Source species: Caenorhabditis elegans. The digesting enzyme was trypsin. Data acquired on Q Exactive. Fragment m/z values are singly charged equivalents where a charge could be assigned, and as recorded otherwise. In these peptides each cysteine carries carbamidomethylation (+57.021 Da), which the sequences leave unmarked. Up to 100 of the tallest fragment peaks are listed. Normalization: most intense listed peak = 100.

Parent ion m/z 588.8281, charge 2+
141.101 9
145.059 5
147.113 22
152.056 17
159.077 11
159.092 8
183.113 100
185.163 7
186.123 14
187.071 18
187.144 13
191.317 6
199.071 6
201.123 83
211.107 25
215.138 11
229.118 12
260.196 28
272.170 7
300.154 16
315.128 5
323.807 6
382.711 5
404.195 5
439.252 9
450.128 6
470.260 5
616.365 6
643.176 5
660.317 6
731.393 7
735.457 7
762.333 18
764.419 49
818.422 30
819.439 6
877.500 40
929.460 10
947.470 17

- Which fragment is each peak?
  a2	159.08
b2	187.07
y2	272.17
b3	300.15
y7(2+)	382.71
y8(2+)	439.25
b5	470.26
y7	764.42
y8	877.50

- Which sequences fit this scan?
  DAILGAVQHPR
Match confidence: 0.98

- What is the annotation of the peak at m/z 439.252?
  m/z 439.252: y8(2+), the last 8 residues (LGAVQHPR), charge 2+.

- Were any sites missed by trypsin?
  None were missed.

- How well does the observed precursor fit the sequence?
  Computed m/z 588.8278, giving +0.5 ppm error.